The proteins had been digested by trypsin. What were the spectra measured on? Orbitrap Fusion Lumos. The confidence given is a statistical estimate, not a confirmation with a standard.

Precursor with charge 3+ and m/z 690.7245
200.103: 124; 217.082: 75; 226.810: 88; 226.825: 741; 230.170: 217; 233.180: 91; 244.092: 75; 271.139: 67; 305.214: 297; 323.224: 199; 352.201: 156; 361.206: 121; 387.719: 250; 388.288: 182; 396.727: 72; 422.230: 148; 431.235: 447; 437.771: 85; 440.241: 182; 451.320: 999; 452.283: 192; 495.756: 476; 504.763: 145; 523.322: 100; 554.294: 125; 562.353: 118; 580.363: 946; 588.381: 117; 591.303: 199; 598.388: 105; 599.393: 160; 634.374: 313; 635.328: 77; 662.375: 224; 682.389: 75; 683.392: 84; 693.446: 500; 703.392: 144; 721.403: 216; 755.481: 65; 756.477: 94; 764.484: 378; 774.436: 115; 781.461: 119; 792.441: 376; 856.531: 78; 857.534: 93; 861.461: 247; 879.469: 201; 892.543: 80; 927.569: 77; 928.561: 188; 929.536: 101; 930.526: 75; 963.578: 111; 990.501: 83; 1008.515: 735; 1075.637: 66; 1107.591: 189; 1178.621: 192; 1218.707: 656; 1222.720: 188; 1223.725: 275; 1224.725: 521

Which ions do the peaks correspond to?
{"internal-AQ": 200.103, "internal-SE": 217.082, "internal-AQA": 271.139, "whole tag": 305.214, "y_5-18^2": 437.771, "y_1": 451.320, "y_2-18": 562.353, "y_2": 580.363, "b_3": 634.374, "y_3": 693.446, "b_4-18": 703.392, "b_4": 721.403, "y_4": 764.484, "b_5-18": 774.436, "b_5": 792.441, "b_6-18": 861.461, "b_6": 879.469, "y_5": 892.543, "y_6": 963.578, "b_7-18": 990.501, "b_7": 1008.515, "b_8": 1107.591, "b_9": 1178.621}

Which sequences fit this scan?
(tmtpro)-ESLSASEVAQAIEK(tmtpro)
How sure: very high
Other candidates: none close